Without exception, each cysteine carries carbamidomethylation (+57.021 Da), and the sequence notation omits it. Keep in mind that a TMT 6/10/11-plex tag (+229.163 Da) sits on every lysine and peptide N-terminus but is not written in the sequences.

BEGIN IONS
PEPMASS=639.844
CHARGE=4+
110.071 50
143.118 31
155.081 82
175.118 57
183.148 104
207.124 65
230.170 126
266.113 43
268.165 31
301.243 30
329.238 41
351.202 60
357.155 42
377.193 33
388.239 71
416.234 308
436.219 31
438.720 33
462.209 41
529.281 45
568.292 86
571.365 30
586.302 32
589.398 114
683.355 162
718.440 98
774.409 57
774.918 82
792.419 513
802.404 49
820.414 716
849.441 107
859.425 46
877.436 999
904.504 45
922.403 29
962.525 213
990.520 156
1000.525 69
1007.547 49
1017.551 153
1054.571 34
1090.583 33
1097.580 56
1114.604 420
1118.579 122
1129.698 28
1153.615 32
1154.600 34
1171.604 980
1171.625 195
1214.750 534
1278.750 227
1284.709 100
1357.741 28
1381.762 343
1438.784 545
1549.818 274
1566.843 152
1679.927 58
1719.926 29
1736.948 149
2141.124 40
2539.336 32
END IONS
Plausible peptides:
1. GEP[+15.9949]GPHGIQGPIGPP[+15.9949]GEEGKR 0.90
Monoisotopic mass: 2555.3498 Da | Share of listed intensity explained: 73% | Taxon: Mus musculus | Order not fixed by the main ion series: G1-E2, G16-E17, G19-K20
Annotated peaks: 110.071 immonium H; 155.081 internal GP; 175.118 y1; 230.170 whole tag; 268.165 internal GPI; 388.239 a2; 416.234 b2; 462.209 internal P[+15.9949]GPHG; 529.281 b3; 568.292 b4-H2O; 586.302 b4; 589.398 y3; 683.355 b5; 718.440 y4; 774.918 y13-H2O^2+; 792.419 a6; 802.404 b6-H2O; 820.414 b6; 849.441 a7; 859.425 b7-H2O; 877.436 b7; 904.504 y6; 962.525 a8; 990.520 b8; 1000.525 y7-NH3; 1017.551 y7; 1090.583 a9; 1097.580 y8-NH3; 1114.604 y8; 1118.579 b9; 1153.615 y9-H2O; 1154.600 y9-NH3; 1171.625 y9; 1284.709 y10; 1381.762 y11; 1438.784 y12; 1549.818 y13-NH3; 1566.843 y13; 1679.927 y14; 1719.926 y15-NH3; 1736.948 y15; 2141.124 y19

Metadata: Sample from Mus musculus. Recorded for this sample: strain: C57BL/6J; genotype: wild type. Peptides were produced with trypsin as the protease. Instrument: Orbitrap Fusion Lumos.